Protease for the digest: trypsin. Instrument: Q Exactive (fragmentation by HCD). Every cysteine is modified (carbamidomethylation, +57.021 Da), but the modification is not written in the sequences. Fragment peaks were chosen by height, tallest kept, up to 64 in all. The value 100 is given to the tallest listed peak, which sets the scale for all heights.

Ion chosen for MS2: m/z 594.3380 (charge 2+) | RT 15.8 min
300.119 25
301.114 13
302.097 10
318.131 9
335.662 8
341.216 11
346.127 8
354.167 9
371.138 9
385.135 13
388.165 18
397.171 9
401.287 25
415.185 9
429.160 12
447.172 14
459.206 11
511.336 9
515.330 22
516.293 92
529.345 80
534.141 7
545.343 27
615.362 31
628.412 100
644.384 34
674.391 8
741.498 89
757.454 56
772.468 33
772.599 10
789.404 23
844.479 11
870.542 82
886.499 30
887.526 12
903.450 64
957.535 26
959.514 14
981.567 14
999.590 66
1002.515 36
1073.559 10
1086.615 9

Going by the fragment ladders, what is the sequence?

The precursor has m/z 594.3380 and charge 2+, which gives a neutral mass of 1186.661 Da.

y-ion series, C-terminus onward, starting at 19.018 (water plus a proton):
y ion 401.287: +382.269 = an unread stretch
y ion 529.345: +128.058 = Q
y ion 628.412: +99.067 = V
y ion 741.498: +113.086 = L/I
y ion 870.542: +129.044 = E
y ion 999.590: +129.048 = E
y ion 1086.615: +87.025 = S
Difference between MH+ and the last y ion: 101.05 = T

b ladder from the N-terminus, baseline proton = 1.007:
b ion 318.131: +317.124 = a gap that fits M + W (order open)
b ion 447.172: +129.041 = E

So far the sequence reads TSEELVQ<382.269>, with masses in place of the unread parts. Mass does not tell L from I, so L stands for either.

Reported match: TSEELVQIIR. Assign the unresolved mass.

Gap 382.269 -> IIR (382.269)
Its calculated mass is 1186.656 Da, and the precursor gives 1186.661.

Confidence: 99%
Peaks accounted for:
b3-H2O	300.119
b3	318.131
int LVQ	341.216
int SEE	346.127
y3	401.287
b4-H2O	429.160
b4	447.172
int SEEL	459.206
y4-H2O	511.336
y4	529.345
y5	628.412
y6	741.498
y7	870.542
y8-H2O	981.567
y8	999.590
y9	1086.615